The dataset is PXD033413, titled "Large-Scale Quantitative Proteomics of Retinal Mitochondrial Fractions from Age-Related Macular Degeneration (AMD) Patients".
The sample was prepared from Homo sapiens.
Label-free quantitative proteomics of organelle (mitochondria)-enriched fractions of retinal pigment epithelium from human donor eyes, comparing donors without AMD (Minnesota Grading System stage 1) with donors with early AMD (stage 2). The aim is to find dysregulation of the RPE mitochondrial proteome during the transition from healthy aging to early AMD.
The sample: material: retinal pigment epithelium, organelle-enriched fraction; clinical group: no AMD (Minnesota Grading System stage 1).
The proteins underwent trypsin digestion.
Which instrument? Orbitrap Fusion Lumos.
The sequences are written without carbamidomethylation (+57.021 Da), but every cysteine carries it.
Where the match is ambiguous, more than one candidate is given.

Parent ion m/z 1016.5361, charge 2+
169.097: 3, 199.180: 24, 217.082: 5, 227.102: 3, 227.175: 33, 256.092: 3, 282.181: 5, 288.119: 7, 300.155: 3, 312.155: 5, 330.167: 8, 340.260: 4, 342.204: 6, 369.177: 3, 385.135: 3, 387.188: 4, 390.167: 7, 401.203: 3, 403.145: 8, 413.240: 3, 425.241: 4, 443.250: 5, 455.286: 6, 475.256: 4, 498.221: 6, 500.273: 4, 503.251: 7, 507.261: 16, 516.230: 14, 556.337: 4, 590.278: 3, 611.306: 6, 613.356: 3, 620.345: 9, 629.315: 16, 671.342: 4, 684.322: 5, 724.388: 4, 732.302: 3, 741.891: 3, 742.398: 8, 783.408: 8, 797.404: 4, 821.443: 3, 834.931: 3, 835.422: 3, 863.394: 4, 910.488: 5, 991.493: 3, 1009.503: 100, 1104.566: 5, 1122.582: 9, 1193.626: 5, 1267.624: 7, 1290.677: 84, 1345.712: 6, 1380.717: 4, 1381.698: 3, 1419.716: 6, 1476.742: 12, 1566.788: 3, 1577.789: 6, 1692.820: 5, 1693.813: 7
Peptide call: ILIDTGEPAIPEYISCLK
How sure: 0.99
Calculated monoisotopic mass: 2031.0598 Da | Precursor mass error: -1.1 ppm | Bond coverage: 12 of 17 | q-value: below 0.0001 | Protein's organism: Homo sapiens | Observed mass: 2031.058 Da | Order not shown by the fragments: P11-E12, S15-K18
What each peak is: 1009.50: y8; 1290.68: y11; 227.18: b2; 199.18: a2; 507.26: y4; 1476.74: y13; 620.35: y5; 1122.58: y9; 403.15: internal-DTGE; 783.41: y6; 742.40: b7; 330.17: internal-IDT; 1693.81: y15 isotope; 390.17: internal-PEY; 288.12: internal-TGE; 503.25: internal-IPEY; 1577.79: y14; 342.20: internal-LID; 455.29: b4; 1419.72: y12; 282.18: internal-PAI; 1692.82: y15; 312.16: internal-IDT-H2O; 443.25: internal-LIDT; 217.08: internal-DT; 1193.63: y10; 910.49: b9; 387.19: internal-IDTG; 340.26: b3; 671.34: internal-PAIPEY; 724.39: b7-H2O; 556.34: b5; 169.10: internal-PA; 227.10: internal-EP; 613.36: b6; 991.49: y8-H2O; 821.44: b8-H2O; 590.28: internal-PEYIS
Further peaks fit a co-eluting peptide: RVEPPELPADLQHWISYNEASSQLLR [z=3] - 1104.57: b10; 1267.62: y11; 1345.71: b12; 1380.72: y12; 1566.79: y13